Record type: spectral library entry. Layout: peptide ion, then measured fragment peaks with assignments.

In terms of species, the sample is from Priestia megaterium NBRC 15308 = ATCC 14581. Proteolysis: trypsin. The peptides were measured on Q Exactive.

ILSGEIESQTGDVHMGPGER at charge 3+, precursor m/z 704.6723
[145.061:19] "int. SG"
[154.827:2]
[161.322:2]
[164.307:2]
[173.129:2] "int. LS-CO"
[175.119:27] "y1"
[181.061:3]
[187.071:17] "int. GE"
[197.128:10]
[198.088:2] "int. SQ-H2O"
[199.071:2] "int. ES-H2O"
[199.180:100] "a2"
[201.123:12] "int. LS"
[213.086:2]
[215.138:14] "int. EI-CO"
[216.097:10] "int. SQ"
[217.081:3] "int. ES"
[225.123:2] "int. EI-H2O"
[226.117:2]
[227.175:35] "b2"
[237.134:7] "int. VH"
[240.135:4]
[243.109:2]
[243.134:25] "int. EI"
[256.093:11] "int. SGE-H2O"
[269.106:3] "int. HM"
[274.103:68] "int. SGE"
[300.117:4]
[300.156:9] "int. GEI"
[309.118:5]
[327.130:5]
[341.183:5]
[342.164:6]
[359.192:7]
[368.177:3] "int. VHM"
[369.177:11]
[381.186:2]
[385.135:6]
[387.188:19] "int. LSGE"
[403.148:2]
[428.178:3]
[441.207:2] "y4-NH3"
[458.235:30] "y4"
[471.181:3]
[489.185:3]
[497.254:3] "y5-H2O"
[498.227:16] "y5-NH3"
[500.274:3] "b5"
[515.257:92] "y5"
[565.192:4]
[578.264:7] "y11 2+"
[594.766:2]
[600.225:2]
[603.272:2]
[624.778:2]
[646.296:86] "y6"
[662.017:2]
[677.298:3] "y13-NH3 2+"
[708.312:2]
[736.446:3]
[741.320:6] "y14-H2O 2+"
[750.329:6] "y14 2+"
[783.358:86] "y7"
[837.355:2]
[882.426:95] "y8"
[884.419:6]
[943.914:4]
[997.452:10] "y9"
[1054.469:42] "y10"
[1155.519:51] "y11"
[1265.596:2]
[1266.549:10] "y12-NH3"
[1266.562:15]
[1283.584:6] "y12"
[1370.617:47] "y13"
[1372.597:4]
[1482.631:3] "y14-NH3"
[1499.633:4]
[1500.667:3]
[1612.734:8] "y15"
Certainty: 99%